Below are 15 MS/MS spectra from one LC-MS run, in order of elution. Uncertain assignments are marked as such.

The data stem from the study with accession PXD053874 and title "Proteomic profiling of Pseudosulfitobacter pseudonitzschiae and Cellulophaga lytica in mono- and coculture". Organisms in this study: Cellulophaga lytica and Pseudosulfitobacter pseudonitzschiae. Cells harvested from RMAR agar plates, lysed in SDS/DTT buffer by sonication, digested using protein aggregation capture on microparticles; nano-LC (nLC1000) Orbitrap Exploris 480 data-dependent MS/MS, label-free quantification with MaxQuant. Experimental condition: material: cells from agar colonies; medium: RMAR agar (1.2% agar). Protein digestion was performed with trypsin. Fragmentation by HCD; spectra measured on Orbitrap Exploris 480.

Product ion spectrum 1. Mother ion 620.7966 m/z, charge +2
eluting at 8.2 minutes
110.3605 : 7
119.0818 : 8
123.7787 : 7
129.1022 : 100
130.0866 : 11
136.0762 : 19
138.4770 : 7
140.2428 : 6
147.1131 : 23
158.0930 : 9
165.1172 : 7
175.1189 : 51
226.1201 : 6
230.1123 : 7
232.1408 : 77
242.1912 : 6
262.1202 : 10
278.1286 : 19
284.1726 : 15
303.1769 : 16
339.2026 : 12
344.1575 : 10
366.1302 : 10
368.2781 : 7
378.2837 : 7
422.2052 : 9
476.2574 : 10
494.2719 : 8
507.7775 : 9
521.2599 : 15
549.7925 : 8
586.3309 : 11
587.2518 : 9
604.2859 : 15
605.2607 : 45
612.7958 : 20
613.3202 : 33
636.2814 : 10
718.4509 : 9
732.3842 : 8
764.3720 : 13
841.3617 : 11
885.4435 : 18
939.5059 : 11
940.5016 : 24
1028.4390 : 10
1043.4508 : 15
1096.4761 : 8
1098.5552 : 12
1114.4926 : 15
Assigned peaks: no assignments
Peptide: no peptide assigned

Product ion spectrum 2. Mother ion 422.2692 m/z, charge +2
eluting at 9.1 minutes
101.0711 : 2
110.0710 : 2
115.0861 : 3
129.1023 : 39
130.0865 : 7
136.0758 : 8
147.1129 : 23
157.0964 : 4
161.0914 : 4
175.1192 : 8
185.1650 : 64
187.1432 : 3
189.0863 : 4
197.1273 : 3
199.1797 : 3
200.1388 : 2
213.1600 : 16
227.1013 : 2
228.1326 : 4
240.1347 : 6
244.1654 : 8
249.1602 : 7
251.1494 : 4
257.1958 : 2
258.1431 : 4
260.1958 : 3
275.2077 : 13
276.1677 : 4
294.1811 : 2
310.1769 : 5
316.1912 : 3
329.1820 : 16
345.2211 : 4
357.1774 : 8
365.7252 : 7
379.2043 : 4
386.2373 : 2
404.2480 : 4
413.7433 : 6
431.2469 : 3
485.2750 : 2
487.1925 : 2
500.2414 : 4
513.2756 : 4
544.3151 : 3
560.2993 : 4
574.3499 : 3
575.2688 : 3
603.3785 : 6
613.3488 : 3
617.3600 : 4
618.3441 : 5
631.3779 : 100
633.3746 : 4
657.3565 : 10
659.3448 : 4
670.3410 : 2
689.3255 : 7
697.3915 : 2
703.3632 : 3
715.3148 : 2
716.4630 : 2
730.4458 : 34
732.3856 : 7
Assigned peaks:
ion	m/z
y6	631.3779
a2	185.1650
y1-H2O	129.1023
y7	730.4458
y1	147.1129
b2	213.1600
y2	275.2077
internal GGLE	357.1774
y1-NH3	130.0865
y7^2	365.7252
internal EK-H2O	240.1347
internal GGL	228.1326
internal VG	157.0964
y3	404.2480
internal EK	258.1431
y5	574.3499
y6^2	316.1912
y2-H2O	257.1958
y3-H2O	386.2373
Peptide: IVGGLEKK, high
Mass error: +1.5 ppm
Source protein: ATP-dependent zinc metalloprotease FtsH (ftsH, F0RAL5)
Taxon: Cellulophaga lytica
Residues the ladder does not order: G4-L5

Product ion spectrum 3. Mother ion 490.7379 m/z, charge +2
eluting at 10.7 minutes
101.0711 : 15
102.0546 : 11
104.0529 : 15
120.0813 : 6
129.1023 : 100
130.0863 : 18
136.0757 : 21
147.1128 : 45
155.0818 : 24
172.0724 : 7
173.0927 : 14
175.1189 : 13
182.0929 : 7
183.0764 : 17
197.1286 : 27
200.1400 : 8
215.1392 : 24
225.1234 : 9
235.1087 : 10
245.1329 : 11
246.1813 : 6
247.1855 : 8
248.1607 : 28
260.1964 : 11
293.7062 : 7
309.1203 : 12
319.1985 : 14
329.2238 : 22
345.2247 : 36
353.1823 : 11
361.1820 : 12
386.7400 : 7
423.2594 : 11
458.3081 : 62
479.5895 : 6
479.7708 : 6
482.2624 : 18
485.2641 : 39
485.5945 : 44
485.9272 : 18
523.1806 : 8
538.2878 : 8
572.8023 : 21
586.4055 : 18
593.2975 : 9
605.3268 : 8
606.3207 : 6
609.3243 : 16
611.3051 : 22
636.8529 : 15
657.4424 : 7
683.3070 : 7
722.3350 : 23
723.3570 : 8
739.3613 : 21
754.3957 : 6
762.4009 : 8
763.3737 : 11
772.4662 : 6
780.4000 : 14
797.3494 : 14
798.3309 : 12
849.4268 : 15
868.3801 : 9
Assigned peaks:
ion	m/z
y1-H2O	129.1023
y1	147.1128
Imm-Y	136.0757
y1-NH3	130.0863
b2-H2O	183.0764
y5	609.3243
a2	173.0927
y6-H2O^2	353.1823
a1	102.0546
y3	423.2594
y2	260.1964
y4	538.2878
Peptide: EAGNADYIK, very high
Mass error: +0.2 ppm
Source protein: Uncharacterized protein (Celly_3159, F0RE21)
Taxon: Cellulophaga lytica
Residues the ladder does not order: E1-N4
Likely interfering peptide: QAKGEADDAKIGIR (3+, m/z 491.27): y1 175.1189, y3 345.2247, y4 458.3081, y5 586.4055, y6 657.4424, y7 772.4662

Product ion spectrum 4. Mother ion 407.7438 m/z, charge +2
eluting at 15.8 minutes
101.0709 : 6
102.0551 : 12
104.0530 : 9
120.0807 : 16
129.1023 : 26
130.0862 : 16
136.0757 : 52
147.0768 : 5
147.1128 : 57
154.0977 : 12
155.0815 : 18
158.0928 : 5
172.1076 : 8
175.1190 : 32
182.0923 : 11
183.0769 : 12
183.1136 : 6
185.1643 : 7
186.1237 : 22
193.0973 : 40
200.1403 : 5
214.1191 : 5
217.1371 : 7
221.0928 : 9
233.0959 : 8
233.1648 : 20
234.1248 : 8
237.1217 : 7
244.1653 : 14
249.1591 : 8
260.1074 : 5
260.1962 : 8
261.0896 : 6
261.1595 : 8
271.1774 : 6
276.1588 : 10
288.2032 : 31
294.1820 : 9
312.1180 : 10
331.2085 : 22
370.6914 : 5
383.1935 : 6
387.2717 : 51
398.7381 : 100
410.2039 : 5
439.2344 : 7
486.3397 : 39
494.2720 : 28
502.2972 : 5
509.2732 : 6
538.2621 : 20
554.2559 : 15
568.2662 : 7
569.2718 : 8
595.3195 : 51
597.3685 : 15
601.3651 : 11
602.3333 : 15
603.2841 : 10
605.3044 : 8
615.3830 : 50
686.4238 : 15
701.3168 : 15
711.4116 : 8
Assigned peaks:
ion	m/z
parent-H2O^2	398.7381
y3	387.2717
y5	615.3830
y4	486.3397
y1	175.1190
y2	288.2032
y5-H2O	597.3685
y6	686.4238
b2-NH3	183.0769
Imm-E	102.0551
b2-H2O	182.0923
b3-NH3	312.1180
a2	172.1076
b5-H2O	509.2732
a1	101.0709
y2-NH3	271.1774
b4-H2O	410.2039
y1-NH3	158.0928
Peptide: QAEVVLR, very high
Mass error: +2.7 ppm
Source protein: Fmu (Sun) domain protein (Celly_2555, F0RIM8)
Taxon: Cellulophaga lytica
Residues the ladder does not order: none

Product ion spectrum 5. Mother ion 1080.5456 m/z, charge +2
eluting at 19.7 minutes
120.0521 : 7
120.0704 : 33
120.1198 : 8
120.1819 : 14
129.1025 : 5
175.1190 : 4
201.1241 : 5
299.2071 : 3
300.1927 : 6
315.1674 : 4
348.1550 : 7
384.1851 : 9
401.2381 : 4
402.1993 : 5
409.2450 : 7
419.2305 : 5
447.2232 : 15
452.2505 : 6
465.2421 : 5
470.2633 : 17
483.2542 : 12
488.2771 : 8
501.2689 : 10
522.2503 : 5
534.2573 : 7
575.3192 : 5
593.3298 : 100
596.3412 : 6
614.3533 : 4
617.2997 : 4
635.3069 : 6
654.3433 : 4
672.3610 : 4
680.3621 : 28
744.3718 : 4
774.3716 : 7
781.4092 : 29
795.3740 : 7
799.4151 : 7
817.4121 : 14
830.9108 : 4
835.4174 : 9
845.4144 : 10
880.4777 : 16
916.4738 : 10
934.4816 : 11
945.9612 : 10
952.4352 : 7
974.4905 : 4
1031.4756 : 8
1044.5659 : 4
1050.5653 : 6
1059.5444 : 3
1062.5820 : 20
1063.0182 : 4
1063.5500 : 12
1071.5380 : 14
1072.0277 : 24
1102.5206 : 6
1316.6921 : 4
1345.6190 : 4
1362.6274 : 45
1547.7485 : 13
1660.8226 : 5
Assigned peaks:
ion	m/z
parent-NH3^2	1072.0277
parent-H2O^2	1071.5380
y15	1547.7485
b8	845.4144
y8	774.3716
y16	1660.8226
y1	175.1190
b7	744.3718
y16^2	830.9108
Peptide: RGATNLMTGLLEEGAGDLDAR, low

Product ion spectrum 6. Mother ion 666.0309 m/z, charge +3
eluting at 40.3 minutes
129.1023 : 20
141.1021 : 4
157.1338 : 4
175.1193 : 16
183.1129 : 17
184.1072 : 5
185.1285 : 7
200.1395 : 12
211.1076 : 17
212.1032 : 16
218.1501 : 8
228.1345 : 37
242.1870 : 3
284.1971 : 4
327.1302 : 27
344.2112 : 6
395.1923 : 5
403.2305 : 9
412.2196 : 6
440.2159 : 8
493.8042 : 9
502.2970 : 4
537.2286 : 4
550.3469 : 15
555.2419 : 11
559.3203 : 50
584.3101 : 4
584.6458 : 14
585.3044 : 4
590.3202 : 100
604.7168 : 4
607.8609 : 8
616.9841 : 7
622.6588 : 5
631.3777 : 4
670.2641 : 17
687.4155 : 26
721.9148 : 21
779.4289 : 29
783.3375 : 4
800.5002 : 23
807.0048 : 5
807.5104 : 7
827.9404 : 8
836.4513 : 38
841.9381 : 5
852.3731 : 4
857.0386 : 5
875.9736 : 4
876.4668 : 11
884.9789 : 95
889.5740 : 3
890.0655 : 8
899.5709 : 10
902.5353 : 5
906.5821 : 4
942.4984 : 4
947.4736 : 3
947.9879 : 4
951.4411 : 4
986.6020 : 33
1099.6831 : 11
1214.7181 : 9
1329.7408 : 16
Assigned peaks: no assignments
Peptide: unidentified

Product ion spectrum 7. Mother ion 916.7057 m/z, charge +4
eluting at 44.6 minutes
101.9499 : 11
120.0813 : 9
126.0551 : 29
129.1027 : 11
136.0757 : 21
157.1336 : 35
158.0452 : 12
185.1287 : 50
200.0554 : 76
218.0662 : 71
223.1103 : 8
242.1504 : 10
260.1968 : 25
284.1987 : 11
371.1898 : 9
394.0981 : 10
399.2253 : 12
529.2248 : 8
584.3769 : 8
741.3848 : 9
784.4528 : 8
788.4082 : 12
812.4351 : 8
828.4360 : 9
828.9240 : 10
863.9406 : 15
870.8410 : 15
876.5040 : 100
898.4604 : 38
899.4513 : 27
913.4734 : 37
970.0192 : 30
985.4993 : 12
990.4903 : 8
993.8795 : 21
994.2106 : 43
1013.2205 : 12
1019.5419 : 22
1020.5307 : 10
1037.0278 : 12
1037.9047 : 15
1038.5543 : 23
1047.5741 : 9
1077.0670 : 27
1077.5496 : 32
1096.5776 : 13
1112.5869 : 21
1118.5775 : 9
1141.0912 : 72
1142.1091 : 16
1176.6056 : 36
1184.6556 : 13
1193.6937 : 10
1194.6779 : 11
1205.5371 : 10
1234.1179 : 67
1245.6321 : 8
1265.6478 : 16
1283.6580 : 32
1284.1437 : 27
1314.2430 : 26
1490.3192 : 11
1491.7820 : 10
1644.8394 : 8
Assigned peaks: no assignments
Peptide: unknown

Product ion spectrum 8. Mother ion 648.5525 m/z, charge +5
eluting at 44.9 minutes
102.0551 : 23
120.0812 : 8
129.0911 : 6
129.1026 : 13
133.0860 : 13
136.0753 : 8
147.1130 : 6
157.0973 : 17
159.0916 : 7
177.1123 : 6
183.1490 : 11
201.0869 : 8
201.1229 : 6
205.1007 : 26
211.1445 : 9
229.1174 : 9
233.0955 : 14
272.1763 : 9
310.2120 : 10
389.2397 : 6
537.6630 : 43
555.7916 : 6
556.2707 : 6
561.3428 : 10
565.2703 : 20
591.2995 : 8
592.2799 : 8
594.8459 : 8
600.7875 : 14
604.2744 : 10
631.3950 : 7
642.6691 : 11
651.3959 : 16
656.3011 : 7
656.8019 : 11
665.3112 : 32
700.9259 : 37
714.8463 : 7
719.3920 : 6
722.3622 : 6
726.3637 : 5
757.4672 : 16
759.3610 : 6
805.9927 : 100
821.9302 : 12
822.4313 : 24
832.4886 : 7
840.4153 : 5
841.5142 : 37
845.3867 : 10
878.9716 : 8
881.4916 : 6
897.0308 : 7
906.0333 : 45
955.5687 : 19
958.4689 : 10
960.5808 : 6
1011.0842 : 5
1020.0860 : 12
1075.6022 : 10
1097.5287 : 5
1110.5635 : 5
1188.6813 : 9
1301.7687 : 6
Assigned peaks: no assignments
Peptide: unknown

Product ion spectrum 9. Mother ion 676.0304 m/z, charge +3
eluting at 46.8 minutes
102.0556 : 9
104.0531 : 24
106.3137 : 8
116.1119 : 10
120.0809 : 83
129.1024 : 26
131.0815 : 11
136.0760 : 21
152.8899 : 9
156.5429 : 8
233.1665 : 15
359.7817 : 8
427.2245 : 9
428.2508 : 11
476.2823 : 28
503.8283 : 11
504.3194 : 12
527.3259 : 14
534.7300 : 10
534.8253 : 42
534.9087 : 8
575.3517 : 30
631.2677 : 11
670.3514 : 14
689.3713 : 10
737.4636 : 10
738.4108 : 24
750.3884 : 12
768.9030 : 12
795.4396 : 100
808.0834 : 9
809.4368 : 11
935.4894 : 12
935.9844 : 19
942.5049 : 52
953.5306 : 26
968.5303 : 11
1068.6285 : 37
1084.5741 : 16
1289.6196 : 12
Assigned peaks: no assignments
Peptide: not identified

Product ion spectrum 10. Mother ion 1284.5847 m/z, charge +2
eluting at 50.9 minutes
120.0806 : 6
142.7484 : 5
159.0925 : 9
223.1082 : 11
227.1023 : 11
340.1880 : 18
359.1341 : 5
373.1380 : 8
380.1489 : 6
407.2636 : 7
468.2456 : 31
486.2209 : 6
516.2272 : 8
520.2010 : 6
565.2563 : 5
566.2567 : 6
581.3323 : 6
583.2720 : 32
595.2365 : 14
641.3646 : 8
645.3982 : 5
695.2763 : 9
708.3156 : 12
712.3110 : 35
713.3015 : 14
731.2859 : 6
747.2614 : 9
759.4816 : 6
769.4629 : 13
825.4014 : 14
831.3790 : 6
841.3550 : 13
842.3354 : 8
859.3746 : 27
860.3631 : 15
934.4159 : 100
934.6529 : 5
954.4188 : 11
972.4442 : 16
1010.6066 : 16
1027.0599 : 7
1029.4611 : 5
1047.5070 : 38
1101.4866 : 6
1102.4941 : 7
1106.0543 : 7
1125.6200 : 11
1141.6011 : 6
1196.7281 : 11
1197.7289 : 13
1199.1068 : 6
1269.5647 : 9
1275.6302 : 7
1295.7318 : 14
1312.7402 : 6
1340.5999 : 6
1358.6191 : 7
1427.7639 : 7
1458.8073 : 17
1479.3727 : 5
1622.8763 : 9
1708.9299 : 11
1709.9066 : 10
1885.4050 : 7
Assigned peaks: no assignments
Peptide: unassigned

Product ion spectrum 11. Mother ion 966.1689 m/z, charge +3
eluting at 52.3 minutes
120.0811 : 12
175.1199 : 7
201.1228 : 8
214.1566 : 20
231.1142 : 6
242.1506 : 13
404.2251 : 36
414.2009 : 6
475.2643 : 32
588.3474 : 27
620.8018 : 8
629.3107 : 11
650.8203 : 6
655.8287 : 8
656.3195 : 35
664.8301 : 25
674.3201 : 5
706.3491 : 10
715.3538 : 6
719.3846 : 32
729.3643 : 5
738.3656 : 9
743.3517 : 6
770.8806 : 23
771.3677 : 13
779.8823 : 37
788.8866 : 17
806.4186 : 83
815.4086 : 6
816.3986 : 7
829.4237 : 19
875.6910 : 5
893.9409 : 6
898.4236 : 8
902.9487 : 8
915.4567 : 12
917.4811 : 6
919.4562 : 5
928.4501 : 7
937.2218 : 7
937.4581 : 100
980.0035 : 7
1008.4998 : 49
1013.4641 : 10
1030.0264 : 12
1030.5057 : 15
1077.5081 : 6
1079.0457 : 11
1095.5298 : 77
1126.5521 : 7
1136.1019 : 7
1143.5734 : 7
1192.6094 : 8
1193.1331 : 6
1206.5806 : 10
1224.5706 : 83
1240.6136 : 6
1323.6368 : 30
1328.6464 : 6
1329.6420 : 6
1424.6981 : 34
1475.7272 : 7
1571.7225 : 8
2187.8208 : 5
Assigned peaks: no assignments
Peptide: unidentified
Part of the spectrum fits: QIAEDKMVDLNAFTVESAMSMIAGTAR (3+, m/z 967.14): y1 175.1199, b2 242.1506, y4 404.2251, y5 475.2643, y6 588.3474, y7 719.3846, y8 806.4186, b8 915.4567, y9 937.4581, y10 1008.4998, y11 1095.5298, b10 1143.5734, y12 1224.5706, y13 1323.6368, b12 1328.6464, b13 1475.7272

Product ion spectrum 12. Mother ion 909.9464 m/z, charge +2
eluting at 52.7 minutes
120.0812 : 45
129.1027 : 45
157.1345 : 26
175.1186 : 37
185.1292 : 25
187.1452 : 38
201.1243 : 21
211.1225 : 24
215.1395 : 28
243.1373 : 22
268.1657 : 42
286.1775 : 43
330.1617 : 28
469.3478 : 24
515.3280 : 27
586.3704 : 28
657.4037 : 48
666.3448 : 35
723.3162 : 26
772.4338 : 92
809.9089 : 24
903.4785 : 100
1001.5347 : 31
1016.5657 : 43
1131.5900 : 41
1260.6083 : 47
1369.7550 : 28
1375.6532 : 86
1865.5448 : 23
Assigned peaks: no assignments
Peptide: no confident match

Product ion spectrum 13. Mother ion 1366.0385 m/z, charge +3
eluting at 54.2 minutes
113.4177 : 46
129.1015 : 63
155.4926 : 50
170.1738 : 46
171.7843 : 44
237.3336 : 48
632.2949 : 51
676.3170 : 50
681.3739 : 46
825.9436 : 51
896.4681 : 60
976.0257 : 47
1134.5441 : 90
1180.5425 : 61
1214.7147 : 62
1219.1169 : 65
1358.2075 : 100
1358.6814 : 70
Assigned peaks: no assignments
Peptide: unassigned

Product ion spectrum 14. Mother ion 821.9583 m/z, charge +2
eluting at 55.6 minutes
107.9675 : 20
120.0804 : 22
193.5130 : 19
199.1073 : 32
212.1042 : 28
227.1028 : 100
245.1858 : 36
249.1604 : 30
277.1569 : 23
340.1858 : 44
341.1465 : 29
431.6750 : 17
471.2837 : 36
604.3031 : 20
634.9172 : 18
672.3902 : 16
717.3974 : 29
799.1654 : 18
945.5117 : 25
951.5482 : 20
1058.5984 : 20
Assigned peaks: no assignments
Peptide: unidentified

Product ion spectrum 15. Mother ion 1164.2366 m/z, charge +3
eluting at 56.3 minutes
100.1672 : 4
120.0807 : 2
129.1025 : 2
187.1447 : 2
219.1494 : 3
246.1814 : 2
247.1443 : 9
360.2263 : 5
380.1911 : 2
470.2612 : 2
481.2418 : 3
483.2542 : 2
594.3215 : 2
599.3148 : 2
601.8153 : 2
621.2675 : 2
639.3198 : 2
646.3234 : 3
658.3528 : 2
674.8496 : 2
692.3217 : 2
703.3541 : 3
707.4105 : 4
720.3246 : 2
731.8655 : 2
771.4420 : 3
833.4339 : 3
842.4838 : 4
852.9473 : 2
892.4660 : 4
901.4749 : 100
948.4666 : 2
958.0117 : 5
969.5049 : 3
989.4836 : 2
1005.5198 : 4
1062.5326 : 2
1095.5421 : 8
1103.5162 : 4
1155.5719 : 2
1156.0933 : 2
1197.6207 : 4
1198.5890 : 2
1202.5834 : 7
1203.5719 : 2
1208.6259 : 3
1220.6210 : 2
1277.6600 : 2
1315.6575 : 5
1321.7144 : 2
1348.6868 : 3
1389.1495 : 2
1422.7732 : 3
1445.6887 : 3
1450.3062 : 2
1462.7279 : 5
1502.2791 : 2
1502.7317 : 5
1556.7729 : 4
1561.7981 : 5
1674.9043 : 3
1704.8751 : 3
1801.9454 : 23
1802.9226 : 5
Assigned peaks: no assignments
Peptide: no reliable match